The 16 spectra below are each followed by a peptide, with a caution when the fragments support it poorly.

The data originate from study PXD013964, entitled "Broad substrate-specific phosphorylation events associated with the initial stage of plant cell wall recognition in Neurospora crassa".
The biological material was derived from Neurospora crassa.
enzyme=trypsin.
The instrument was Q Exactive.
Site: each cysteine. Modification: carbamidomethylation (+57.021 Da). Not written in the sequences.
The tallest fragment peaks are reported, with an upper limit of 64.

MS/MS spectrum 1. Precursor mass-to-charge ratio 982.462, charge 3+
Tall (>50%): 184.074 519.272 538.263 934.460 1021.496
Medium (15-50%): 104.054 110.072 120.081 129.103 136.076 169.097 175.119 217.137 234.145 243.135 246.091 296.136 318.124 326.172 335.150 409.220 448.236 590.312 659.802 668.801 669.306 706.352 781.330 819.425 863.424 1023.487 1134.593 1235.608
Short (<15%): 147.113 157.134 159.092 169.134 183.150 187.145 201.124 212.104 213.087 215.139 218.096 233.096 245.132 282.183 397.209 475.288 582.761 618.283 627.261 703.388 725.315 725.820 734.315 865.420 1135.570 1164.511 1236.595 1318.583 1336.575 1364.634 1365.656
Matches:
  TGHLEPALDDDATMLETISACIAALCR picked at isotope +1 (confident)
Formula: C122H202N34O44S3
Peak identities: 104.054: imm. M, 110.072: imm. H, 169.097: int. PA, 175.119: y1, 187.145: int. TI-CO, 201.124: int. IS, 215.139: int. TI, 217.137: int. ML-CO, 233.096: int. TM, 243.135: int. LE, 245.132: int. ML, 282.183: int. PAL, 296.136: b3, 318.124: y2-NH3, 335.150: y2, 397.209: int. PALD, 409.220: b4, 448.236: y3, 519.272: y4, 538.263: b5, 582.761: b11²⁺, 590.312: y5, 618.283: b12²⁺, 627.261: int. PALDDD, 659.802: b13-H2O²⁺, 668.801: b13²⁺, 669.306: b13²⁺ isotope, 703.388: y6, 706.352: b7, 725.315: b14-H2O²⁺, 725.820: b14-H2O²⁺ isotope, 734.315: b14²⁺, 819.425: b8, 863.424: y7, 934.460: b9, 1021.496: y9, 1134.593: y10, 1164.511: b11, 1235.608: y11, 1318.583: b13-H2O, 1336.575: b13

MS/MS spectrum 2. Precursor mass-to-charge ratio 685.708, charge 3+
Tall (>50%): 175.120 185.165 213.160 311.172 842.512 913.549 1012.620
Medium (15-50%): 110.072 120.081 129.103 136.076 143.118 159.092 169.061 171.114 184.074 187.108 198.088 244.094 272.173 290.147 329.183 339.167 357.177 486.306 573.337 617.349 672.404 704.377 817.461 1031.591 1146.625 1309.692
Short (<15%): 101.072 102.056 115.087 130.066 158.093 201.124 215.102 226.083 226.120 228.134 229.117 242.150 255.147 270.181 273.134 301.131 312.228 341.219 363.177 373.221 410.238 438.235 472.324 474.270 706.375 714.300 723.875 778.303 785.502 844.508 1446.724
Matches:
  IVVAPQHYDTLLSMLTPR picked at isotope +1 (confident)
Formula: C93H152N24O26S
Peak identities: 101.072: imm. Q, 110.072: imm. H, 136.076: imm. Y, 158.093: y1-NH3, 175.120: y1, 185.165: a2, 213.160: b2, 255.147: y2-NH3, 270.181: int. VVA, 272.173: y2, 312.228: b3, 363.177: int. PQH, 373.221: y3, 486.306: y4, 617.349: y5, 704.377: y6, 723.875: y12²⁺, 817.461: y7, 1031.591: y9, 1146.625: y10, 1309.692: y11, 1446.724: y12

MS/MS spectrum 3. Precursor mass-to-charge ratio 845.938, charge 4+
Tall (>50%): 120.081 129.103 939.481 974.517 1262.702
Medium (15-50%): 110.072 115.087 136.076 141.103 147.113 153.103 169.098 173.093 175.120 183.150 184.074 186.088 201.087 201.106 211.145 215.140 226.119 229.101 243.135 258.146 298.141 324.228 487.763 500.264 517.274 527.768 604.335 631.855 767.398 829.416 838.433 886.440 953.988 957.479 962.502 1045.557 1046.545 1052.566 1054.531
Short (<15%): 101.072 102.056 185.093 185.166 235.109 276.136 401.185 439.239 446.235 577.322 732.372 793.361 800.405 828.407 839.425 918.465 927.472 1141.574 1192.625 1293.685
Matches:
  QFNPLIHEFRPGATPFAPAFSPAGPSQASSPR picked at isotope +1 (probable)
Formula: C155H227N43O43
Peak identities: 101.072: a1, 102.056: imm. E, 110.072: imm. H, 120.081: imm. F, 175.120: y1, 226.119: int. PGA, 276.136: b2, 324.228: int. PLI, 446.235: y4, 517.274: y5, 527.768: y11²⁺, 732.372: y7, 829.416: y8, 886.440: y9, 918.465: b16-NH3²⁺, 927.472: y27³⁺, 953.988: b17-NH3²⁺, 957.479: y10, 962.502: b17²⁺, 1046.545: b19²⁺, 1054.531: y11, 1141.574: y12

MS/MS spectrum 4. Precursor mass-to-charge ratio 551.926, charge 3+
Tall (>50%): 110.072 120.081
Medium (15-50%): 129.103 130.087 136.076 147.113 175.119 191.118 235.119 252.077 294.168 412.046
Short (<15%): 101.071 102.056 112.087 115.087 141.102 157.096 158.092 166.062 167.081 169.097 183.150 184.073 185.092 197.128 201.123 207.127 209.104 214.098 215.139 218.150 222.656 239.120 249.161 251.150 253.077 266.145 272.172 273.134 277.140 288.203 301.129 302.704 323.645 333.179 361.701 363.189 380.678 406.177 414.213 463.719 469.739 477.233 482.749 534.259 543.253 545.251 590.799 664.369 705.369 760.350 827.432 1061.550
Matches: no reliable match

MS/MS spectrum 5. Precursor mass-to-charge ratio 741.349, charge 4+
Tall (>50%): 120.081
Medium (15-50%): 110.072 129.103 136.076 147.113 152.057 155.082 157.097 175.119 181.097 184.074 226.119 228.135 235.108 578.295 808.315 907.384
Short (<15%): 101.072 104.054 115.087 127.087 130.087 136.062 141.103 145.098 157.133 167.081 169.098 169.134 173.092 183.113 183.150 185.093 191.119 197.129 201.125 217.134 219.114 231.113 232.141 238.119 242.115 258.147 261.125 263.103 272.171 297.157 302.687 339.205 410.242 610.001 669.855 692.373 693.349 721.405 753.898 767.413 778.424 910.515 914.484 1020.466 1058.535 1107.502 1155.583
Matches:
  ATSPFSDDTHPVTPAS(+79.97)PIGSHGPPSPPAR picked at isotope +2 (possible)
  ATSPFSDDTHPVTPASPIGS(+79.97)HGPPSPPAR picked at isotope +2 (unlikely)
The peaks do not settle the modification site.
Peak identities (best match): 110.072: imm. H, 120.081: imm. F, 145.098: a2, 155.082: b2-H2O, 173.092: b2, 175.119: y1, 242.115: b3-H2O, 258.147: int. IGS, 578.295: y12-NH3²⁺, 669.855: y14-H3PO4²⁺, 721.405: y7, 753.898: y16-H3PO4²⁺, 778.424: y8, 1155.583: y12-NH3

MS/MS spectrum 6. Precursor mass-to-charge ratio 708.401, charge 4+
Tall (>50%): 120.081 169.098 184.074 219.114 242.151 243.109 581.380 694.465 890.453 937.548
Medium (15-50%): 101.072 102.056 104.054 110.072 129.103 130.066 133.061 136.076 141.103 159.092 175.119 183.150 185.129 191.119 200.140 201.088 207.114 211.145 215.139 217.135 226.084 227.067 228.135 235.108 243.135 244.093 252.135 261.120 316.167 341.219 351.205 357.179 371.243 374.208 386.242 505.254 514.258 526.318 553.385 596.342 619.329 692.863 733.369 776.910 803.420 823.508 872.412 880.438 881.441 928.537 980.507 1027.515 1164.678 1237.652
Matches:
  RLTPLLENLNLPAFPLHSGMIQQAR picked at isotope +1 (confident)
Formula: C127H209N37O34S
Peak identities: 101.072: imm. Q, 102.056: imm. E, 104.054: imm. M, 110.072: imm. H, 120.081: imm. F, 175.119: y1, 316.167: int. PAF, 341.219: int. LNL, 357.179: int. LEN, 371.243: b3, 505.254: y9-H2O²⁺, 514.258: y9²⁺, 553.385: a5, 581.380: b5, 619.329: y11²⁺, 692.863: y12²⁺, 694.465: b6, 776.910: y14²⁺, 803.420: y7, 823.508: b7, 890.453: y8, 937.548: b8, 1027.515: y9, 1164.678: b10, 1237.652: y11

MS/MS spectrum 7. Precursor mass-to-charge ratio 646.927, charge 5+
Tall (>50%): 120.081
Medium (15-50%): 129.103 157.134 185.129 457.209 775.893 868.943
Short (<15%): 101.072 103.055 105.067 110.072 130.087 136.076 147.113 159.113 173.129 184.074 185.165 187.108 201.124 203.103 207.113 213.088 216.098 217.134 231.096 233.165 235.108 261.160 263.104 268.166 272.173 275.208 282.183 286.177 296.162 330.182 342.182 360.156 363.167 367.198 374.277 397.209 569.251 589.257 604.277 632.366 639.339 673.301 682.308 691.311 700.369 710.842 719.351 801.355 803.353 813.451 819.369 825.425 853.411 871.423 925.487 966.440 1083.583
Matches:
  ALTEPPFDFSQFLSVICGHSNHLEEVKK picked at isotope +1 (probable)
Formula: C146H221N37O44S
Peak identities: 101.072: imm. Q, 110.072: imm. H, 120.081: imm. F, 129.103: y1-H2O, 130.087: y1-NH3, 147.113: y1, 157.134: a2, 159.113: int. SV-CO, 173.129: int. LS-CO, 185.129: b2, 187.108: int. SV, 201.124: int. LS, 203.103: int. TE-CO, 207.113: int. FS-CO, 213.088: int. TE-H2O, 216.098: int. SQ, 231.096: int. TE, 233.165: int. FL-CO, 235.108: int. FS, 261.160: int. FL, 263.104: int. FD, 268.166: b3-H2O, 275.208: y2, 286.177: b3, 342.182: int. PPF, 360.156: int. PFD, 363.167: int. FSQ, 374.277: y3, 397.209: b4-H2O, 457.209: int. PPFD, 604.277: int. PPFDF, 632.366: y5, 639.339: y11²⁺, 691.311: int. PPFDFS, 710.842: y12-NH3²⁺, 719.351: y12²⁺, 775.893: y13²⁺, 825.425: y14²⁺, 853.411: b8-H2O, 868.943: y15²⁺, 871.423: b8, 925.487: y16²⁺, 1083.583: y9

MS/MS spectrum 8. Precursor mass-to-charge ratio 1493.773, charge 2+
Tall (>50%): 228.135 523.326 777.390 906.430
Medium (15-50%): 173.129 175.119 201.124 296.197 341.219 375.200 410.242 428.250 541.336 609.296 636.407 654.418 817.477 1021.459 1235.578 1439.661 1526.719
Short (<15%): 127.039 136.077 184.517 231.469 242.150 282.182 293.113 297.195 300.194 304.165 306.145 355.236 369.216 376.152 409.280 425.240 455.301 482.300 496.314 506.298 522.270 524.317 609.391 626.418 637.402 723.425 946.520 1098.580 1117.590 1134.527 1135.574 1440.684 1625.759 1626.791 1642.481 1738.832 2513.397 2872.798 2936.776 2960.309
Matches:
  SIVQLLYETSLLVSGFTIDEPASFAER picked at isotope +1 (confident)
Formula: C136H213N31O44
Peak identities: 136.077: imm. Y, 173.129: a2, 175.119: y1, 201.124: b2, 228.135: int. VQ, 242.150: int. QL, 282.182: b3-H2O, 293.113: int. YE, 300.194: b3, 304.165: y2, 306.145: int. GFT, 341.219: int. IVQ, 355.236: int. QLL, 375.200: y3, 410.242: b4-H2O, 428.250: b4, 522.270: y4, 523.326: b5-H2O, 524.317: b5-NH3, 541.336: b5, 609.296: y5, 636.407: b6-H2O, 637.402: b6-NH3, 654.418: b6, 777.390: y7, 817.477: b7, 906.430: y8, 946.520: b8, 1021.459: y9, 1117.590: b10-NH3, 1134.527: y10, 1235.578: y11, 1439.661: y13, 1526.719: y14, 1625.759: y15, 1738.832: y16

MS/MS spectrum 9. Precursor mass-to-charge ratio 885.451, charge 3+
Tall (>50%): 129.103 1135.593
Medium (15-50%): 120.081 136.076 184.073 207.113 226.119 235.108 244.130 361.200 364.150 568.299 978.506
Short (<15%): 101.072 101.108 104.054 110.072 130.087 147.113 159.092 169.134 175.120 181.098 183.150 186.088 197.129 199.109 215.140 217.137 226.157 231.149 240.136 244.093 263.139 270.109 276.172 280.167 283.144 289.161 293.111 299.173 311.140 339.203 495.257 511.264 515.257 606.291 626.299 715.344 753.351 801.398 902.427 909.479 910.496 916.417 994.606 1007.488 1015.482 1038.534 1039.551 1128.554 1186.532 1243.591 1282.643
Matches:
  KFNTDFYVLDKFPEGARPFYAK picked at isotope +1 (confident)
Formula: C128H181N29O33
Peak identities: 101.108: a1, 120.081: imm. F, 129.103: y1-H2O, 130.087: y1-NH3, 136.076: imm. Y, 147.113: y1, 276.172: b2, 364.150: int. TDF, 511.264: y4-NH3, 568.299: y10²⁺, 606.291: b5, 753.351: b6, 909.479: y8, 916.417: b7, 1015.482: b8, 1038.534: y9, 1128.554: b9, 1135.593: y10, 1243.591: b10, 1282.643: y11

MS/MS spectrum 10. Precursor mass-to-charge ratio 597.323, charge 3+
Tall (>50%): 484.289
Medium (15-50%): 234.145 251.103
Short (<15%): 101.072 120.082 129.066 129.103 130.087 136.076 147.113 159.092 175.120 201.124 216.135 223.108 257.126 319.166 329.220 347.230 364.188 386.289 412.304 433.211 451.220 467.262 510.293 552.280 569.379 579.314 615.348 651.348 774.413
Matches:
  GAQLIDFSELVPGKEGK picked at isotope +2 (likely)
  NVDNIFQRIVEDLSK (unlikely)
Different peptides fit this precursor.
Peak identities (best match): 101.072: a2, 120.082: imm. F, 129.066: b2, 129.103: y1-H2O, 130.087: y1-NH3, 147.113: y1, 257.126: b3, 615.348: y6

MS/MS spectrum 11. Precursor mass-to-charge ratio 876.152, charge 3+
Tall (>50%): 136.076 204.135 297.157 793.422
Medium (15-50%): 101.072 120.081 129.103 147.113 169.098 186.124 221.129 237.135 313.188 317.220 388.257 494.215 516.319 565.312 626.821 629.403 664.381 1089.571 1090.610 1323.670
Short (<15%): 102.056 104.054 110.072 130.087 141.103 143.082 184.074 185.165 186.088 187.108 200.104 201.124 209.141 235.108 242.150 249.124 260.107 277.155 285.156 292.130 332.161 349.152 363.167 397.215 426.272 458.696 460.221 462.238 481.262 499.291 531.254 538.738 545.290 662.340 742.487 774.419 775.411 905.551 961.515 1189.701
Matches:
  HVSLQVEPAQYAIVGQYLIQAIGK picked at isotope +1 (confident)
Formula: C121H193N31O34
Peak identities: 101.072: imm. Q, 102.056: imm. E, 110.072: imm. H, 129.103: y1-H2O, 130.087: y1-NH3, 136.076: imm. Y, 141.103: int. PA-CO, 147.113: y1, 169.098: int. PA, 186.088: int. GQ, 186.124: y2-H2O, 187.108: y2-NH3, 200.104: int. AQ, 201.124: int. SL, 204.135: y2, 209.141: a2, 235.108: int. YA, 237.135: b2, 242.150: int. LQ, 277.155: int. YL, 285.156: int. VGQ, 292.130: int. QY, 297.157: int. PAQ, 313.188: int. IQA, 317.220: y3, 349.152: int. GQY, 363.167: int. AQY, 388.257: y4, 397.215: b7²⁺, 426.272: int. LIQA, 460.221: int. PAQY, 462.238: int. GQYL, 481.262: b9²⁺, 499.291: y5-NH3, 516.319: y5, 531.254: int. PAQYA, 545.290: b10²⁺, 565.312: b5, 626.821: b11²⁺, 629.403: y6, 662.340: b12²⁺, 664.381: b6, 742.487: y7, 775.411: b7-H2O, 793.422: b7, 905.551: y8, 961.515: b9, 1089.571: b10, 1189.701: y11, 1323.670: b12

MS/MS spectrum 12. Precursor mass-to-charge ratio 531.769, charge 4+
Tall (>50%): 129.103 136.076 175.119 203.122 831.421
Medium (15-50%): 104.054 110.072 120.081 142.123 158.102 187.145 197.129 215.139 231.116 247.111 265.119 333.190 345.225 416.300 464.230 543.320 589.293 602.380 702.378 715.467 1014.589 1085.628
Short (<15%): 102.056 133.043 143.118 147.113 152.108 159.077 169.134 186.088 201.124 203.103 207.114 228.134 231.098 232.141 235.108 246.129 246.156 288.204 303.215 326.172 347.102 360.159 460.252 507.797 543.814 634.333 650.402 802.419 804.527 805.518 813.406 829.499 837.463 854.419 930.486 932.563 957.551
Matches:
  KFDLYQHSHLGYGLMSAR picked at isotope +1 (probable)
Formula: C96H143N27O26S
Peak identities: 104.054: imm. M, 110.072: imm. H, 120.081: imm. F, 136.076: imm. Y, 175.119: y1, 246.156: y2, 333.190: y3, 464.230: y4, 634.333: y6, 854.419: y8

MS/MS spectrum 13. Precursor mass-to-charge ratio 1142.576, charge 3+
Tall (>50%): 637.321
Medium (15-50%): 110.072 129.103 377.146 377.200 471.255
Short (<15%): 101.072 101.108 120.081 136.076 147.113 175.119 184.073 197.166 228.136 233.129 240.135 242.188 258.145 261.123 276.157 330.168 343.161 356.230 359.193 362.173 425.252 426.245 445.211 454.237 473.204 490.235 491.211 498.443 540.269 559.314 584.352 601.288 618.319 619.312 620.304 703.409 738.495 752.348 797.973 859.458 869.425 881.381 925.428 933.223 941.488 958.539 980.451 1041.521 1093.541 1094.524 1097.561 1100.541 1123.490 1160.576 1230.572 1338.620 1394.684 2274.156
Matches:
  KINDFIQVSDVEGLEHGAQLHLVEDPYTEK picked at isotope +2 (likely)
  KINDFIQVSDVEGLEHGAQ(+0.98)LHLVEDPYTEK picked at isotope +1 (unlikely)
The extra dalton could be deamidation or an isotope peak.
Peak identities (best match): 101.072: imm. Q, 101.108: a1, 110.072: imm. H, 120.081: imm. F, 129.103: y1-H2O, 136.076: imm. Y, 147.113: y1, 228.136: int. IN, 233.129: int. PY-CO, 242.188: b2, 258.145: y2-H2O, 261.123: int. PY, 276.157: y2, 343.161: int. IND, 356.230: b3, 359.193: y3-H2O, 362.173: int. PYT, 377.146: int. NDF, 377.200: y3, 454.237: b4-NH3, 471.255: b4, 491.211: int. PYTE, 540.269: y4, 601.288: b5-NH3, 618.319: b5, 619.312: y5-H2O, 620.304: y5-NH3, 637.321: y5, 752.348: y6, 859.458: b7, 881.381: y7, 941.488: b17²⁺, 958.539: b8, 980.451: y8, 1093.541: y9, 1097.561: b20²⁺, 1160.576: b10, 1338.620: y24-NH3²⁺, 1394.684: y25-H2O²⁺

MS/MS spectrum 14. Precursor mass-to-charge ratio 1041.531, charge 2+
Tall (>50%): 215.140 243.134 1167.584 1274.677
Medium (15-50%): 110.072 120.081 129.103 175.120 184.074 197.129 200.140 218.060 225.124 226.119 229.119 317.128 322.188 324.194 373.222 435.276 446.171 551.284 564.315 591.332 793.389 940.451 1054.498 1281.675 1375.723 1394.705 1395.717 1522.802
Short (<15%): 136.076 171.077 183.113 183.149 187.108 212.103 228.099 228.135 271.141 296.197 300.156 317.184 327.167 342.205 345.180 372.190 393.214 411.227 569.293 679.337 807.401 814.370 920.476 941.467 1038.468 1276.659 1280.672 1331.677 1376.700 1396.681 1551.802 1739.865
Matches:
  GCVEIFTPSAVLSEAFPTR picked at isotope +1 (confident)
Formula: C93H145N23O29S
Peak identities: 120.081: imm. F, 175.120: y1, 218.060: b2, 317.128: b3, 324.194: int. VEI-H2O, 342.205: int. VEI, 373.222: y3, 446.171: b4, 591.332: y5, 807.401: y7, 920.476: y8, 1274.677: y12, 1375.723: y13, 1522.802: y14

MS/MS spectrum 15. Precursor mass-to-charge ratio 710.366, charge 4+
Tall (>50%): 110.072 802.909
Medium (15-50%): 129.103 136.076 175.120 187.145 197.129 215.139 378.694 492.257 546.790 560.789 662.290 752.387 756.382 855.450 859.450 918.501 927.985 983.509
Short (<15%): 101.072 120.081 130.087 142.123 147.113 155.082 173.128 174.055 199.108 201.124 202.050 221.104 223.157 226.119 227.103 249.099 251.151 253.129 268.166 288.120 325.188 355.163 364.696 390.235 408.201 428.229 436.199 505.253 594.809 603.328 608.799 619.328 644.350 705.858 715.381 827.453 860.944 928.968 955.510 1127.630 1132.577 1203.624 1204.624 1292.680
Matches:
  IDRFSHVQHITSEVSGLLRPECTR picked at isotope +1 (confident)
Formula: C121H197N39O38S
Peak identities: 101.072: imm. Q, 110.072: imm. H, 120.081: imm. F, 175.120: y1, 187.145: int. IT-CO, 197.129: int. IT-H2O, 199.108: int. PE-CO, 201.124: a2, 215.139: int. IT, 223.157: int. HI-CO, 227.103: int. PE, 251.151: int. HI, 378.694: b6²⁺, 428.229: b7²⁺, 436.199: y3, 492.257: b8²⁺, 560.789: b9²⁺, 594.809: y10²⁺, 619.328: b5, 644.350: y11²⁺, 662.290: y5, 705.858: prec-NH3⁴⁺, 752.387: y13²⁺, 756.382: b6, 802.909: y14²⁺, 827.453: a7, 855.450: b7, 859.450: y15²⁺, 927.985: y16²⁺, 955.510: a8, 983.509: b8

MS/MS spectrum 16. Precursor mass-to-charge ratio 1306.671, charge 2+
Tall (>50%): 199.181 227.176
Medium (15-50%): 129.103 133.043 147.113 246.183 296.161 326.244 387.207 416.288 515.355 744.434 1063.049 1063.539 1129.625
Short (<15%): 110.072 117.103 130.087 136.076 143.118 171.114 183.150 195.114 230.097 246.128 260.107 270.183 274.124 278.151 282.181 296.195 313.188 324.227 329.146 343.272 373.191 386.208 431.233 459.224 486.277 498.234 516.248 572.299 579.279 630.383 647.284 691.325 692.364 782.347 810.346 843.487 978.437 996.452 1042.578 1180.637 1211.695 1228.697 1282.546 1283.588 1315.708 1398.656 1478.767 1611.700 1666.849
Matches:
  ILVCPPTYGMYSVSAQVNDVGLVK picked at isotope +2 (confident)
Formula: C117H188N28O35S2
Peak identities: 129.103: y1-H2O, 130.087: y1-NH3, 133.043: imm. C(cam), 136.076: imm. Y, 143.118: int. GL-CO, 147.113: y1, 171.114: int. GL, 195.114: int. PP, 199.181: a2, 227.176: b2, 246.183: y2, 260.107: int. VC, 270.183: int. VGL, 278.151: int. PPT-H2O, 296.161: int. PPT, 326.244: b3, 329.146: int. VND, 373.191: int. LVC, 416.288: y4, 459.224: int. PPTY, 486.277: b4, 515.355: y5, 516.248: int. PPTYG, 630.383: y6, 647.284: int. PPTYGM, 744.434: y7, 843.487: y8, 1042.578: y10, 1063.049: y20²⁺, 1129.625: y11, 1228.697: y12, 1315.708: y13, 1478.767: y14, 1666.849: y16